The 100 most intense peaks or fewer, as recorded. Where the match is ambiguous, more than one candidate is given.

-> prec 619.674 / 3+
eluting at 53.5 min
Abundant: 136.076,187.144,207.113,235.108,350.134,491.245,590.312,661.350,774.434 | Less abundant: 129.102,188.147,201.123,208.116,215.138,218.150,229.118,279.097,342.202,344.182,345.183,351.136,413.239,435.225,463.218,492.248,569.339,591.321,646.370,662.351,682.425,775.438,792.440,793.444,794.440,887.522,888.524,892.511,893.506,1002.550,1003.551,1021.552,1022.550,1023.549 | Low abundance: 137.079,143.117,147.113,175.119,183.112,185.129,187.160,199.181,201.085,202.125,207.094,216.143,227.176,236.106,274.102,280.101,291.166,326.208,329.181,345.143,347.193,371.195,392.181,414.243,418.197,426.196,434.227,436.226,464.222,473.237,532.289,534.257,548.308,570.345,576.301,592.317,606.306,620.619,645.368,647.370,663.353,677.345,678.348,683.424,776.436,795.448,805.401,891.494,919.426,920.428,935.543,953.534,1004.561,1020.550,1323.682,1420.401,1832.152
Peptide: [Carbamidomethyl]-RIIEIPSSVQASVEGSK
Certainty: very low
Neutral mass: 1856.000 Da
Marked peaks: 129.102 (y1-H2O) | 147.113 (y1) | 291.166 (y3) | 569.339 (b4) | 570.345 (b4 isotope) | 606.306 (y6) | 661.350 (b12-NH3++) | 677.345 (y7) | 678.348 (y7 isotope) | 682.425 (b5) | 683.424 (b5 isotope) | 805.401 (y8) | 953.534 (b8)

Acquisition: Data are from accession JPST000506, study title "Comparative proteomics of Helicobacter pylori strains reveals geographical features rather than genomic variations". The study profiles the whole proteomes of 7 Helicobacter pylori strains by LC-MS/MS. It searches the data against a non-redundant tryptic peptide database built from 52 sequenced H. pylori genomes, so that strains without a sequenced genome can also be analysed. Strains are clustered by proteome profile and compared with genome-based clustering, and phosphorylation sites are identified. The sample: organism: Helicobacter pylori. For digestion, trypsin was used.